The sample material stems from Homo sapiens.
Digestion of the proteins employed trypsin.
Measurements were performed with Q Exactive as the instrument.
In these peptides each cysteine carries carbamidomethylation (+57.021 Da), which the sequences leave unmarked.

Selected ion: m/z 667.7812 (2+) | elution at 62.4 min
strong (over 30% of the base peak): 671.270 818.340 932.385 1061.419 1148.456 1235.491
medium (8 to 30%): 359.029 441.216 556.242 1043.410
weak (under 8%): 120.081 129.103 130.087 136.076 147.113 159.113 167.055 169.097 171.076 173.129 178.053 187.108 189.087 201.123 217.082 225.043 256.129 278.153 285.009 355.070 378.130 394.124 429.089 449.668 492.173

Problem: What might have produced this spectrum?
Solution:
#1 VSSENFDDYMK (99%)

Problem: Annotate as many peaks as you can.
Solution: 120.08 imm(F) | 129.10 y1-H2O+ | 130.09 y1-NH3+ | 136.08 imm(Y) | 147.11 y1+ | 159.11 a2+ | 169.10 b2-H2O+ | 187.11 b2+ | 189.09 int(SE-CO) | 217.08 int(SE) | 256.13 b3-H2O+ | 278.15 y2+ | 378.13 int(FDD) | 394.12 int(DDY) | 441.22 y3+ | 492.17 int(NFDD) | 556.24 y4+ | 671.27 y5+ | 818.34 y6+ | 932.39 y7+ | 1043.41 y8-H2O+ | 1061.42 y8+ | 1148.46 y9+ | 1235.49 y10+

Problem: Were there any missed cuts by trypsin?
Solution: The peptide contains none.

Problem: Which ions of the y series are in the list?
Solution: y1, y2, y3, y4, y5, y6, y7, y8, y9 and y10.